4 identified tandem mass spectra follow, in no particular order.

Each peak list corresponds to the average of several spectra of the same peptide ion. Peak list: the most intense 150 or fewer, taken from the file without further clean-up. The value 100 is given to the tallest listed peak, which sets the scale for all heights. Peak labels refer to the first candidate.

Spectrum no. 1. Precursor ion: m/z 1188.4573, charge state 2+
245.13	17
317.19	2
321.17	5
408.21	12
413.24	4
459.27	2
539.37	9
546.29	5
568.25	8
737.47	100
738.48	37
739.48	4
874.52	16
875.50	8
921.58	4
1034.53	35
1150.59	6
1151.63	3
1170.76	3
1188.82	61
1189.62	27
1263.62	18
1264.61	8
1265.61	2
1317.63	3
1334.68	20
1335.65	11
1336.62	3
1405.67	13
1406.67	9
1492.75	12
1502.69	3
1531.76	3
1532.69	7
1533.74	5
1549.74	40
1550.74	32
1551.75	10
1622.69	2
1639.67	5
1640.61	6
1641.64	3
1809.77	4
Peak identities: 539.37 y(4); 737.47 y(6) +PT; 874.52 y(7) +H; 1034.53 y(8) +C[+57.0215]; 1263.62 y(10) +ND; 1334.68 y(11) +A; 1405.67 y(12) +A; 1492.75 y(13) +S; 1549.74 y(14) +G; 245.13 b(2) +DE; 408.21 b(3) +Y; 568.25 b(4) +C[+57.0215]; 1502.69 b(13); 1639.67 b(14) +H; 1317.63 y(11)-NH3; 1531.76 y(14)-H2O; 1532.69 y(14)-NH3; 1622.69 b(14)-NH3; 1809.77 a(16); 738.48 y(6)+i; 875.50 y(7)+i; 1264.61 y(10)+i; 1335.65 y(11)+i; 1406.67 y(12)+i; 1533.74 y(14)-NH3+i; 1550.74 y(14)+i; 1640.61 b(14)+i
Possible sequences:
#1 DEYC[+57.0215]C[+57.0215]VGSAANDC[+57.0215]HPTNYSR, 99%
Cleavages seen: 12 of 19

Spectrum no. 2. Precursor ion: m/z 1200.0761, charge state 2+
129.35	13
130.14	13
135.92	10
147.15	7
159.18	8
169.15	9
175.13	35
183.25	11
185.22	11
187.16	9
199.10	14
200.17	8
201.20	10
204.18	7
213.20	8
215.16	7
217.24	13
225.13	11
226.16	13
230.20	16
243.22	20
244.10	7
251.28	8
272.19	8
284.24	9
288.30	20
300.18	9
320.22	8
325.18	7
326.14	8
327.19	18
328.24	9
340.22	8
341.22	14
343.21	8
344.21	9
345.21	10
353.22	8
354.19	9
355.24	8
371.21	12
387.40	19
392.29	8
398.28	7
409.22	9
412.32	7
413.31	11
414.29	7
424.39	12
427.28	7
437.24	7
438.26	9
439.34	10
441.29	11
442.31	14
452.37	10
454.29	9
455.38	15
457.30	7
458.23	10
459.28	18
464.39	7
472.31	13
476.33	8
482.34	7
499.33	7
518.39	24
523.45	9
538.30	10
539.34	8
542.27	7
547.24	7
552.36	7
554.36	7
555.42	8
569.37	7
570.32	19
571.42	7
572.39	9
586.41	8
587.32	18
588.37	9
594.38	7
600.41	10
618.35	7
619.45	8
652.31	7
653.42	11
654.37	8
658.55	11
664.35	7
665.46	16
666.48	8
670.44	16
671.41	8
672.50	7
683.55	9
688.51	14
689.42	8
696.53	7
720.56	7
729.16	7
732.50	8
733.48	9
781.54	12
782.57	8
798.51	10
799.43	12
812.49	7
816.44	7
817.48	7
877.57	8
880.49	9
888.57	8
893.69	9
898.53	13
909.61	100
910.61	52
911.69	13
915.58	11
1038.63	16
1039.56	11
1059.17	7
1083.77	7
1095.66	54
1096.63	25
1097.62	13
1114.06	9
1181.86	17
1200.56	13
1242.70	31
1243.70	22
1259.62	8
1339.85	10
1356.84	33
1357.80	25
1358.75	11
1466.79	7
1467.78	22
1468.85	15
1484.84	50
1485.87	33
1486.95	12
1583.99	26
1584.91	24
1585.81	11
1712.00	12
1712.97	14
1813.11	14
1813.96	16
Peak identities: 175.13 y(1) +R; 288.30 y(2) +I; 387.40 y(3) +V; 518.39 y(4) +M; 665.46 y(5) +F; 812.49 y(6) +F; 909.61 y(7) +P; 1038.63 y(8) +E; 1095.66 y(9) +G; 1242.70 y(10) +F; 1356.84 y(11) +N; 1484.84 y(12) +Q; 1583.99 y(13) +V; 1712.00 y(14) +Q; 1813.11 y(15) +T; 217.24 b(2) +DT; 345.21 b(3) +Q; 459.28 b(4) +N; 587.32 b(5) +Q; 688.51 b(6) +T; 816.44 b(7) +Q; 915.58 b(8) +V; 1466.79 y(12)-H2O; 1467.78 y(12)-NH3; 199.10 b(2)-H2O; 327.19 b(3)-H2O; 441.29 b(4)-H2O; 442.31 b(4)-NH3; 569.37 b(5)-H2O; 570.32 b(5)-NH3; 798.51 b(7)-H2O; 799.43 b(7)-NH3; 571.42 b(5)-NH3+i; 588.37 b(5)+i; 666.48 y(5)+i; 689.42 b(6)+i; 910.61 y(7)+i; 1039.56 y(8)+i; 1096.63 y(9)+i; 1243.70 y(10)+i; 1357.80 y(11)+i; 1468.85 y(12)-NH3+i; 1485.87 y(12)+i; 1584.91 y(13)+i; 1712.97 y(14)+i; 1813.96 y(15)+i
Possible sequences:
#1 DTQNQTQVQNFGEPFFMVIR, 99%
Cleavages seen: 18 of 19

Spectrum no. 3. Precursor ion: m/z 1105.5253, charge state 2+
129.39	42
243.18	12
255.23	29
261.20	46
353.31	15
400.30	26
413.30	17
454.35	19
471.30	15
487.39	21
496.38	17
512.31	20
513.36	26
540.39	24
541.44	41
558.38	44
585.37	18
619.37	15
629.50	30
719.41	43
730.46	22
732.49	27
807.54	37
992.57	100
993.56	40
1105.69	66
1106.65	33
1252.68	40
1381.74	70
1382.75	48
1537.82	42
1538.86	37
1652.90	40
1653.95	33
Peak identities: 261.20 y(2) +NK; 719.41 y(6); 992.57 y(8) +WS; 1252.68 y(10) +FL; 1381.74 y(11) +E; 1537.82 y(13) +GV; 1652.90 y(14) +D; 558.38 b(6); 730.46 b(8) +DG; 243.18 y(2)-H2O; 540.39 b(6)-H2O; 993.56 y(8)+i; 1382.75 y(11)+i; 1538.86 y(13)+i; 1653.95 y(14)+i
Possible sequences:
#1 AAGMNLDGVEFLWSSEEINK, 90%
Cleavages seen: 8 of 19

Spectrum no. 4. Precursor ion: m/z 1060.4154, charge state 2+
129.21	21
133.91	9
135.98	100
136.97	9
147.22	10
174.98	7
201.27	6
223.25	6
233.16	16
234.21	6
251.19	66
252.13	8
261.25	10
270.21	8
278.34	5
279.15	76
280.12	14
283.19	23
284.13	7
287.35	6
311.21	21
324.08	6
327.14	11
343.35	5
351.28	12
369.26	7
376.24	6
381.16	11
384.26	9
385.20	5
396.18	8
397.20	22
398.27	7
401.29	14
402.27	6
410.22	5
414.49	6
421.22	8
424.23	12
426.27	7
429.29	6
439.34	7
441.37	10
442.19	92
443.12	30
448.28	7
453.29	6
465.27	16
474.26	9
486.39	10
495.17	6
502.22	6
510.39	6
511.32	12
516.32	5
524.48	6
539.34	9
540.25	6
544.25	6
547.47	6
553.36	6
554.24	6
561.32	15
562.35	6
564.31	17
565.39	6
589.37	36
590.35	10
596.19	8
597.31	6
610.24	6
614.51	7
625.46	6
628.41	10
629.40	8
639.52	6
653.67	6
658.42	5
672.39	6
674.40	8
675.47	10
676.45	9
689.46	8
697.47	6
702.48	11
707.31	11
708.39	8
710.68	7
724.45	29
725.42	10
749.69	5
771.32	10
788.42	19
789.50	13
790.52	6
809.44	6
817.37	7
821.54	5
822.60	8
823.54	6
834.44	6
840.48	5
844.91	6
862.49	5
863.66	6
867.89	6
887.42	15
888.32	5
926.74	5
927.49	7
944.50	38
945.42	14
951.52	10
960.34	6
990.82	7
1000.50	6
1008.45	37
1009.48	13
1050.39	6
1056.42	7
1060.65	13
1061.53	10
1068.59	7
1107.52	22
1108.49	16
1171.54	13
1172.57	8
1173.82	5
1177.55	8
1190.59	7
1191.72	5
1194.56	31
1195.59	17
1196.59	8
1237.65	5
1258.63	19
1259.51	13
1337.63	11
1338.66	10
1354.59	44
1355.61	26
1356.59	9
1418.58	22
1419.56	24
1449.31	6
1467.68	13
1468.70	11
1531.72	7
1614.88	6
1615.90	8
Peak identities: 147.22 y(1) +K; 351.28 y(3) +GM[+15.9949]; 465.27 y(4) +N; 628.41 y(5) +Y; 788.42 y(6) +C[+57.0215]; 951.52 y(7) +Y; 1008.45 y(8) +G; 1171.54 y(9) +Y; 1258.63 y(10) +S; 1418.58 y(11) +C[+57.0215]; 1531.72 y(12) +I; 279.15 b(2) +DY; 442.19 b(3) +Y; 589.37 b(4) +F; 702.48 b(5) +I; 862.49 b(6) +C[+57.0215]; 129.21 y(1)-H2O; 448.28 y(4)-NH3; 771.32 y(6)-NH3; 424.23 b(3)-H2O; 251.19 a(2); 561.32 a(4); 674.40 a(5); 834.44 a(6); 135.98 imm(Y); 443.12 b(3)+i; 590.35 b(4)+i; 1009.48 y(8)+i; 1172.57 y(9)+i; 1259.51 y(10)+i; 1419.56 y(11)+i
Possible sequences:
#1 DYYFIC[+57.0215]SYGYC[+57.0215]YNGM[+15.9949]K, 99%
Cleavages seen: 13 of 15

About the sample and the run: The sample derives from Zea mays. Precursors were fragmented using HCD. Low-resolution MS/MS; allow 0.5 m/z on fragment masses.